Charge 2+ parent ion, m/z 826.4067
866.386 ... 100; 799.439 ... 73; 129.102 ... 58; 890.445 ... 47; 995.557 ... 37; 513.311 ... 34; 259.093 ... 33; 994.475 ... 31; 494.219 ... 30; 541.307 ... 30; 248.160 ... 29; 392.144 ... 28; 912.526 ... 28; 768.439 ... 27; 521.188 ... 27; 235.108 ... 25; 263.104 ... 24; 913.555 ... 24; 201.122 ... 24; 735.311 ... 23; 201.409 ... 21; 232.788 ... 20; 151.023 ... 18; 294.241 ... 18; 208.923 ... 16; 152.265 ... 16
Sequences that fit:
1. DFEELKAEEVDVTK, 0.90
Modifications: none | Chemical formula: C72H114N16O28 | Theoretical neutral mass: 1650.7988 Da | Precursor mass error: -0.0 ppm | Matched intensity: 28% | Cleavages seen: 5 of 13 | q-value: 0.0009 | Observed mass: 1650.799 Da
Labelled peaks: y1-H2O+ 129.102, a2+ 235.108, y2+ 248.160, b2+ 263.104, b3+ 392.144, b4+ 521.188, y8+ 890.445

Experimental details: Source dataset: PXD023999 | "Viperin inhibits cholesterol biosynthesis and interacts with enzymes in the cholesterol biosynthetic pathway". The sample was prepared from Homo sapiens. Experimental condition: strain: HEK293T; material: cells; genotype: 3x-FLAG empty vector; treatment: anti-FLAG pull-down; extract: anti-FLAG immunoprecipitation. Digest: trypsin. Setup: Orbitrap Fusion, HCD.